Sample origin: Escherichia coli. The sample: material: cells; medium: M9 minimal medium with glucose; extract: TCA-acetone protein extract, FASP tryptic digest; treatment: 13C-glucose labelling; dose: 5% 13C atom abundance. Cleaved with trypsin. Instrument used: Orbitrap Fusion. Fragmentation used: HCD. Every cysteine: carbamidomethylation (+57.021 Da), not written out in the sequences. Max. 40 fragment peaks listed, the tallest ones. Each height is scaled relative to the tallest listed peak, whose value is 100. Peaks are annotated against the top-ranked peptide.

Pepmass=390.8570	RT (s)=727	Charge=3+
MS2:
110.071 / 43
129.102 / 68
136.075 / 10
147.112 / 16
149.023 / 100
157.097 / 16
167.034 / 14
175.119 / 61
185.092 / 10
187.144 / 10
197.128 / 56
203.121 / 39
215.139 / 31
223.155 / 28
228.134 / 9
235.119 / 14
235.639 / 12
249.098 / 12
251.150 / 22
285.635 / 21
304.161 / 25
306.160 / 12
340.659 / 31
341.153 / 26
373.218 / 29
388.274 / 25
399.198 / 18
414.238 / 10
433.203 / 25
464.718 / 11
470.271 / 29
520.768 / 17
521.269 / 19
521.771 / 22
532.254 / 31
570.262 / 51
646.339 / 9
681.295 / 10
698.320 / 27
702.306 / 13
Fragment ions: {"175.119": "y1", "304.161": "y2", "433.203": "y3", "570.262": "y4", "285.635": "y4(2+)", "698.320": "y5", "399.198": "y6(2+)", "464.718": "y7(2+)", "681.295": "y5-NH3", "340.659": "y5-H2O(2+)", "341.153": "y5-NH3(2+)", "215.139": "a2", "110.071": "imm H"}
Top hit: ELMVQHEER 0.99
Elemental formula: C48H79N15O17S
Monoisotopic mass: 1169.5499 Da
Protein: Cytochrome bd-I ubiquinol oxidase subunit 1 (cydA, P0ABJ9)
Location: 309-317
Taxon: Escherichia coli